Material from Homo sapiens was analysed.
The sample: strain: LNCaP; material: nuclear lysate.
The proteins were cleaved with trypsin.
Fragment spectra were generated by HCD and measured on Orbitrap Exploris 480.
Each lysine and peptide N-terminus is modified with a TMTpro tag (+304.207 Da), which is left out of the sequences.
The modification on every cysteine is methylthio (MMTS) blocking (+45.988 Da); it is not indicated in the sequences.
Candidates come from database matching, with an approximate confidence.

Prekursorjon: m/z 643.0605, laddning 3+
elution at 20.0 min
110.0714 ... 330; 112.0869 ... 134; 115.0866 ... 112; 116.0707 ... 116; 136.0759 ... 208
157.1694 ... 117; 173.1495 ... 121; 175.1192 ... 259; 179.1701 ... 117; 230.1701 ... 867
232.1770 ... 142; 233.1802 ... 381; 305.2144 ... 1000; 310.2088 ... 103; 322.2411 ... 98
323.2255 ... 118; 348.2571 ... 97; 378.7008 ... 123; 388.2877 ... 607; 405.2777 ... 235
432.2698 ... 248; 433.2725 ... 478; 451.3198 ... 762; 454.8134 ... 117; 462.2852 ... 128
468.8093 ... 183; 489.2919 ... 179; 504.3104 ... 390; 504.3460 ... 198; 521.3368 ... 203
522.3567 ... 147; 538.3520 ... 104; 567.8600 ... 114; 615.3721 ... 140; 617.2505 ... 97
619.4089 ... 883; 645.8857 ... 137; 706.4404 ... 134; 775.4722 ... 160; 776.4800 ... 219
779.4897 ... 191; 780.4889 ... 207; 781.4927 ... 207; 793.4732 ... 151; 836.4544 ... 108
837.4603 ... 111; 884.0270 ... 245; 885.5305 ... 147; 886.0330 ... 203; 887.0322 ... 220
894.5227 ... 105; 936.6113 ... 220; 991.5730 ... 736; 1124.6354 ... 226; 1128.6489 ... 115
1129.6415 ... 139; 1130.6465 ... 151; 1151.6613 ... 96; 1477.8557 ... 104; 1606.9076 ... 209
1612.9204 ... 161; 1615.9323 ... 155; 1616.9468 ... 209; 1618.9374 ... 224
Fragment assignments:
451.3198	y1 +K
522.3567	y2 +A
619.4089	y3 +P
310.2088	y3(2+)
706.4404	y4 +S
793.4732	y5 +S
894.5227	y6 +T
991.5730	y7 +P
433.2725	b1 +Q
504.3104	b2 +A
936.6113	b3 +K
468.8093	b3(2+)
567.8600	b5(2+) +PT
504.3460	y2-H2O
645.8857	b7-H2O(2+)
405.2777	a1
305.2144	intact tag
ID: QAKPTSSPAK (99%)
Modifications: only the fixed ones
Formula: C67[13C]21H150N16[15N]6O24
Theoretical neutral mass: 1926.1720 Da
Precursor error: -6.4 ppm
Intensity explained: 40%
Bonds covered: 9 of 9
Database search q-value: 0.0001
Protein's organism: Homo sapiens
Observed mass: 1926.160 Da
Stretches of unproven order: none